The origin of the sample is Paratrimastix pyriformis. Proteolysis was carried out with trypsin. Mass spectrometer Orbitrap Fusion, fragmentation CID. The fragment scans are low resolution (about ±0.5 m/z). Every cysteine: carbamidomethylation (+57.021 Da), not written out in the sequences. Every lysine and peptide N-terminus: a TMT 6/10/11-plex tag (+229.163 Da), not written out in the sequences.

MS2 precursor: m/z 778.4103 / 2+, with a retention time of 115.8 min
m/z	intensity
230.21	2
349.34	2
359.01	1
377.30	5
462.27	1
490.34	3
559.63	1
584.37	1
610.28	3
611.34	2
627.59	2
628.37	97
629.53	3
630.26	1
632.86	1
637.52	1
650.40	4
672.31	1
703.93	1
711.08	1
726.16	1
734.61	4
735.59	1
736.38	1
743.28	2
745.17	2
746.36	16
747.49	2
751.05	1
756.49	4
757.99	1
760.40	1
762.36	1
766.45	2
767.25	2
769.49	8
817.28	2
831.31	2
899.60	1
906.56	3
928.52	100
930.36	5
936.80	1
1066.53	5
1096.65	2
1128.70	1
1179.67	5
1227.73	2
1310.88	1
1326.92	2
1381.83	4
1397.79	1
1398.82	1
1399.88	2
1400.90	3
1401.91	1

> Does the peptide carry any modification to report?
No modification to report.

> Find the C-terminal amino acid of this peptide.
That is arginine (R).

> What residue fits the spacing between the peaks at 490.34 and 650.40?
The gap equals 160.06 and corresponds to cysteine (C) with carbamidomethylation, which has a residue mass of 160.03.

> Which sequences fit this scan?
1. FLCYDPATIAR | high

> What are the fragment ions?
b1+ (377.30), b2+ (490.34), y6-H2O+ (610.28), y6+ (628.37), y6+ iso1 (629.53), b3+ (650.40), p-H2O++ (769.49), y8+ (906.56), b5+ (928.52), y9+ (1066.53), b10+ (1381.83)

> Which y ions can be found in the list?
y6, y8 and y9.

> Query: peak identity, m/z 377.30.
m/z 377.30, ion b1+, the first residue (F), charge 1+.

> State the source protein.
Phosphoglucomutase (PAPYR_2084, A0ABQ8UQT0), residues 467 to 477.